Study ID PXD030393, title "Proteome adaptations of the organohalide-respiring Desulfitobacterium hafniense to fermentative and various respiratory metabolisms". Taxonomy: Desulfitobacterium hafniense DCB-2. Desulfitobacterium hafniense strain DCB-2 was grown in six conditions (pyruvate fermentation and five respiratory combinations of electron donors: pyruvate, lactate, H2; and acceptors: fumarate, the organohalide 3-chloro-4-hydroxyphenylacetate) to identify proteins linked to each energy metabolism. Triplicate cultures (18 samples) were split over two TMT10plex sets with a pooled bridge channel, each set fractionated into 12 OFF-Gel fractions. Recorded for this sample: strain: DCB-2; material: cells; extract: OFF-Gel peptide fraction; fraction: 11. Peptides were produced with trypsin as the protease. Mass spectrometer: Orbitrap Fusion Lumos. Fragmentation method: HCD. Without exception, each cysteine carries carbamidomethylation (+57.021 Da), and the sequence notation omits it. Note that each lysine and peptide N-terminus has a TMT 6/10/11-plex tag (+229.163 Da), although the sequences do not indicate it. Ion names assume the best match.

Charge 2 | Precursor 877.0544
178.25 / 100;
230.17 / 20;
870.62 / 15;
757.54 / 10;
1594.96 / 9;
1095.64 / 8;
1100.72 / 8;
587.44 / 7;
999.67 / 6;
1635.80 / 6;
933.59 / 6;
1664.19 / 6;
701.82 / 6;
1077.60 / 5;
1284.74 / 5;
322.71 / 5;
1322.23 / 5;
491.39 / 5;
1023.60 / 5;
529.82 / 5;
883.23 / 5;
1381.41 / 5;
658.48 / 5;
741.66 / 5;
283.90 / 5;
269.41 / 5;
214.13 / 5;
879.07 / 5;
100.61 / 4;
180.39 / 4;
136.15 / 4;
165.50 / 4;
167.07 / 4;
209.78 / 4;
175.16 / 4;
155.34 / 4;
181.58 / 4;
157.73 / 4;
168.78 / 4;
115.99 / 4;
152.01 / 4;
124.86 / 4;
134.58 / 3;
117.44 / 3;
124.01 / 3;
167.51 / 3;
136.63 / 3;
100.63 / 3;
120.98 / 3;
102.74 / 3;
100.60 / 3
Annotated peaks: 1095.64 -> y8 | 587.44 -> b1 +K | 658.48 -> b2 +A | 757.54 -> b3 +V | 870.62 -> b4 +I | 999.67 -> b5 +E | 1100.72 -> b6 +T | 230.17 -> intact tag
Top candidate: KAVIETYGGK
Confidence: high
PTMs: only the fixed ones
Chemical formula: C72[13C]12H140N15[15N]3O21
Calculated mass: 1752.0754 Da
Matched intensity: 21%
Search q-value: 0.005
Protein: tryptophan synthase (Dhaf_0861, B8FX38)